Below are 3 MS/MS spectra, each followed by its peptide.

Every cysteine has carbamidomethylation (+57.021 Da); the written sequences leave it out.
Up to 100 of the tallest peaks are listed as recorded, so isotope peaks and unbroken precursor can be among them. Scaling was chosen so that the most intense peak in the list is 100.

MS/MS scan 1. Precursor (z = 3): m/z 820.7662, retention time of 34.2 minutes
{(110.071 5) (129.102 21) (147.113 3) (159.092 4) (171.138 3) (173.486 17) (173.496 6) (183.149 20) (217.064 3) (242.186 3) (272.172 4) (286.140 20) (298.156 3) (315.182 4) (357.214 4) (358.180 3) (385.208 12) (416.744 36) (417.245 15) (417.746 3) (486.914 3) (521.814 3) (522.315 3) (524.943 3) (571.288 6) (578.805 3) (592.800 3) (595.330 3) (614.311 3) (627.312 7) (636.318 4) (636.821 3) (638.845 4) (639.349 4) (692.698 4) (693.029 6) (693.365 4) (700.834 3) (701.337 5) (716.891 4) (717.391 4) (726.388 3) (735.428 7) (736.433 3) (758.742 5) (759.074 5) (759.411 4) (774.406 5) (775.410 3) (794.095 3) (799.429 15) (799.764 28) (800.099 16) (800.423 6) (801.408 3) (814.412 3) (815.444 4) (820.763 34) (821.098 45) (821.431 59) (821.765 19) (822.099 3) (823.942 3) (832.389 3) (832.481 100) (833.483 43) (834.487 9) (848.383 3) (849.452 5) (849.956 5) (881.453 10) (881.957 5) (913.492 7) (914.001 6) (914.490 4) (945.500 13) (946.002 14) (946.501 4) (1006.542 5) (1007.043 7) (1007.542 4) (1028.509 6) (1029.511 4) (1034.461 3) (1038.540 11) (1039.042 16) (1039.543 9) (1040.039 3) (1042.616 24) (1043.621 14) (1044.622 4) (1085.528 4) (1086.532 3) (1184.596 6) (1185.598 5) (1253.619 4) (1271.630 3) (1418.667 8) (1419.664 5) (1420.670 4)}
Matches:
1) ADVVWKDVDGVSM[Oxidation]PIPPKTHPR (confident, 99%)
Monoisotopic mass: 2459.2631 Da; Order taken from the database: A1-D2, P14-I15, P17-H20, P21-R22
Labelled peaks: immonium H = 110.07, immonium W = 159.09, y2 = 272.17, b3 = 286.14, internal WK = 315.18, a4 = 357.21, internal M[Oxidation]PI = 358.18, b4 = 385.21, y7 2+ = 416.74, y7 2+ isotope = 417.25, y7 2+ 2nd isotope = 417.75, y9 2+ = 521.81, y9 2+ isotope = 522.32, b5 = 571.29, b11 2+ = 592.80, y10 2+ = 595.33, b12-H2O 2+ = 627.31, b12 2+ = 636.32, b12 2+ isotope = 636.82, y11 2+ = 638.85, y11 2+ isotope = 639.35, b13-H2O 2+ = 700.83, y13 2+ = 716.89, y13 2+ isotope = 717.39, y6 = 735.43, y6 isotope = 736.43, y20 3+ = 758.74, y20 3+ isotope = 759.07, y20 3+ 2nd isotope = 759.41, y14 2+ = 774.41, parent-CH4SO 3+ = 799.43, parent-CH4SO 3+ isotope = 799.76, parent-CH4SO 3+ 2nd isotope = 800.10, b7 = 814.41, parent 3+ = 820.76, parent 3+ isotope = 821.10, parent 3+ 2nd isotope = 821.43, parent 3+ 3rd isotope = 821.77, y15 2+ = 823.94, y7 = 832.48, y7 isotope = 833.48, y7 2nd isotope = 834.49, y16-CH4SO 2+ = 849.45, y16-CH4SO 2+ isotope = 849.96, y16 2+ = 881.45, y16 2+ isotope = 881.96, y17 2+ = 945.50, y17 2+ isotope = 946.00, y17 2+ 2nd isotope = 946.50, y18-CH4SO 2+ = 1006.54, y18-CH4SO 2+ isotope = 1007.04, y18-CH4SO 2+ 2nd isotope = 1007.54, b9 = 1028.51, b9 isotope = 1029.51, y18 2+ = 1038.54, y18 2+ isotope = 1039.04, y18 2+ 2nd isotope = 1039.54, y18 2+ 3rd isotope = 1040.04, y9 = 1042.62, y9 isotope = 1043.62, y9 2nd isotope = 1044.62, b10 = 1085.53, b10 isotope = 1086.53, b11 = 1184.60, b11 isotope = 1185.60, b12-H2O = 1253.62, b12 = 1271.63, b13 = 1418.67, b13 isotope = 1419.66, b13 2nd isotope = 1420.67

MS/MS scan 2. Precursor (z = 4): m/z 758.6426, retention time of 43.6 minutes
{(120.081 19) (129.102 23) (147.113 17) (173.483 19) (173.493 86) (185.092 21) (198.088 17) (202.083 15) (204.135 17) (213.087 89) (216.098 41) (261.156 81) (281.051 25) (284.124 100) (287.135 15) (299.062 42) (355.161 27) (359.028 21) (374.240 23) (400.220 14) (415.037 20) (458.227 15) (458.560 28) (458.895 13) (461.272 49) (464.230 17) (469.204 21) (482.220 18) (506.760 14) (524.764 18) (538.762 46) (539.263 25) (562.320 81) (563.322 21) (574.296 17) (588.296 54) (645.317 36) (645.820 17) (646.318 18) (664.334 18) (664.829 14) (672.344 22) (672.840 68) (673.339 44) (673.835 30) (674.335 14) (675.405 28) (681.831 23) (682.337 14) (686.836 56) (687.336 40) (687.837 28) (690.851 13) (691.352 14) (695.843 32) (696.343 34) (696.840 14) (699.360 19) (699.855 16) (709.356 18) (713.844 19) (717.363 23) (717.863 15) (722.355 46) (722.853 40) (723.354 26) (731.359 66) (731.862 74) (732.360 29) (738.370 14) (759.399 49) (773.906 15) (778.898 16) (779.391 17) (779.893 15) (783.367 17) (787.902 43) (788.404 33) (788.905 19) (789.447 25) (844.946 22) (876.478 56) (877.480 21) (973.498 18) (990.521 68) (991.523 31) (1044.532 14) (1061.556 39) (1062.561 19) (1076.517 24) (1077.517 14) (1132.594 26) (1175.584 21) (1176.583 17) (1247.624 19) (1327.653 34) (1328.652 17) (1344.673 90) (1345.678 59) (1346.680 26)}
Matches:
1) RTKNGDSGM[Oxidation]LVNTALLPDAANSNITSIGGK (confident, 99%)
Monoisotopic mass: 3030.5404 Da; Order taken from the database: R1-D6, S7-M9
Labelled peaks: y1-H2O = 129.10, y1 = 147.11, internal PD-CO = 185.09, internal NT-H2O = 198.09, internal NS = 202.08, y2 = 204.14, internal PD = 213.09, internal NT = 216.10, y3 = 261.16, internal PDA = 284.12, internal NTA = 287.14, internal PDAA = 355.16, y4 = 374.24, internal NTAL = 400.22, y5 = 461.27, b13 3+ = 464.23, internal PDAAN = 469.20, b9 2+ = 482.22, b10 2+ = 538.76, b10 2+ isotope = 539.26, y6 = 562.32, y6 isotope = 563.32, b11 2+ = 588.30, b12 2+ = 645.32, b12 2+ isotope = 645.82, b12 2+ 2nd isotope = 646.32, y14-NH3 2+ = 664.33, y14-NH3 2+ isotope = 664.83, b6 = 672.34, y14 2+ = 672.84, y14 2+ isotope = 673.34, y14 2+ 2nd isotope = 673.84, y14 2+ 3rd isotope = 674.34, y7 = 675.41, b13-H2O 2+ = 686.84, b13-H2O 2+ isotope = 687.34, b13-H2O 2+ 2nd isotope = 687.84, b13 2+ = 695.84, b13 2+ isotope = 696.34, b13 2+ 2nd isotope = 696.84, b14-H2O 2+ = 722.36, b14-H2O 2+ isotope = 722.85, b14-H2O 2+ 2nd isotope = 723.35, b14 2+ = 731.36, b14 2+ isotope = 731.86, b14 2+ 2nd isotope = 732.36, b15-H2O 2+ = 778.90, b15-NH3 2+ = 779.39, b15-NH3 2+ isotope = 779.89, b15 2+ = 787.90, b15 2+ isotope = 788.40, b15 2+ 2nd isotope = 788.91, y8 = 789.45, y9 = 876.48, y9 isotope = 877.48, y10-NH3 = 973.50, y10 = 990.52, y10 isotope = 991.52, y11-NH3 = 1044.53, y11 = 1061.56, y11 isotope = 1062.56, b10 = 1076.52, b10 isotope = 1077.52, y12 = 1132.59, b11 = 1175.58, b11 isotope = 1176.58, y13 = 1247.62, y14-NH3 = 1327.65, y14-NH3 isotope = 1328.65, y14 = 1344.67, y14 isotope = 1345.68, y14 2nd isotope = 1346.68

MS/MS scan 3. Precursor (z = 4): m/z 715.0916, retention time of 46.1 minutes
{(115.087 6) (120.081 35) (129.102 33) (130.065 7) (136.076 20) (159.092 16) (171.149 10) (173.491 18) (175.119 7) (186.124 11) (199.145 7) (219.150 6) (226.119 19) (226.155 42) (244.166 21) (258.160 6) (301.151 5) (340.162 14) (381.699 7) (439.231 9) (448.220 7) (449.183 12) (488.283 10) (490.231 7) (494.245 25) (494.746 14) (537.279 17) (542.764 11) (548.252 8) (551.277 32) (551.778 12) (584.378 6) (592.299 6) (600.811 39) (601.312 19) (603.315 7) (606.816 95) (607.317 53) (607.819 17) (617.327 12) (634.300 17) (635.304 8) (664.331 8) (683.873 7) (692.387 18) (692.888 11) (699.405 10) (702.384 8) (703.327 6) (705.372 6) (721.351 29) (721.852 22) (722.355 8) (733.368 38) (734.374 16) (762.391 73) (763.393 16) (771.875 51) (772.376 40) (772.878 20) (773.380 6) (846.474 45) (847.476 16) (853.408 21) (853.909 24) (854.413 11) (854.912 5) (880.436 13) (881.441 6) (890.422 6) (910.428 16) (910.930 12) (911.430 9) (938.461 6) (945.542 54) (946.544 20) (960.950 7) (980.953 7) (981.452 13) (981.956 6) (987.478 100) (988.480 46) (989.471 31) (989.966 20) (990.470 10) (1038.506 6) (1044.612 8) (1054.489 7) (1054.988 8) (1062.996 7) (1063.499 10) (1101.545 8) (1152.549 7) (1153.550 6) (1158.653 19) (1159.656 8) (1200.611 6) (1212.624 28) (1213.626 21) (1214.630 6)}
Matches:
1) GKDFWVFGTNYTNDPKPGTDEALER (confident, 99%)
Monoisotopic mass: 2856.3355 Da; Order taken from the database: G1-K2, P15-K16, G18-D20, A22-E24
Labelled peaks: immonium F = 120.08, immonium Y = 136.08, immonium W = 159.09, y1 = 175.12, b2 = 186.12, internal PK = 226.16, b3 = 301.15, b4 = 448.22, internal DFW = 449.18, y4 = 488.28, y9 2+ = 494.25, y9 2+ isotope = 494.75, internal DFWV = 548.25, y11 2+ = 606.82, y11 2+ isotope = 607.32, y11 2+ 2nd isotope = 607.82, y5 = 617.33, b5 = 634.30, b5 isotope = 635.30, y12 2+ = 664.33, a6 = 705.37, y13 2+ = 721.35, y13 2+ isotope = 721.85, y13 2+ 2nd isotope = 722.36, b6 = 733.37, b6 isotope = 734.37, y14 2+ = 771.88, y14 2+ isotope = 772.38, y14 2+ 2nd isotope = 772.88, y14 2+ 3rd isotope = 773.38, y15 2+ = 853.41, y15 2+ isotope = 853.91, y15 2+ 2nd isotope = 854.41, y15 2+ 3rd isotope = 854.91, b7 = 880.44, b7 isotope = 881.44, y8 = 890.42, y16 2+ = 910.43, y16 2+ isotope = 910.93, y16 2+ 2nd isotope = 911.43, y17 2+ = 960.95, y18-NH3 2+ = 980.95, y18-NH3 2+ isotope = 981.45, y18-NH3 2+ 2nd isotope = 981.96, y9 = 987.48, y9 isotope = 988.48, b9 = 1038.51, y19 2+ = 1063.00, y19 2+ isotope = 1063.50, b10 = 1152.55, b10 isotope = 1153.55, y11 = 1212.62, y11 isotope = 1213.63, y11 2nd isotope = 1214.63

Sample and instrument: The peptides come from proteins digested with trypsin. MS2 spectra: HCD, acquired on Orbitrap Fusion.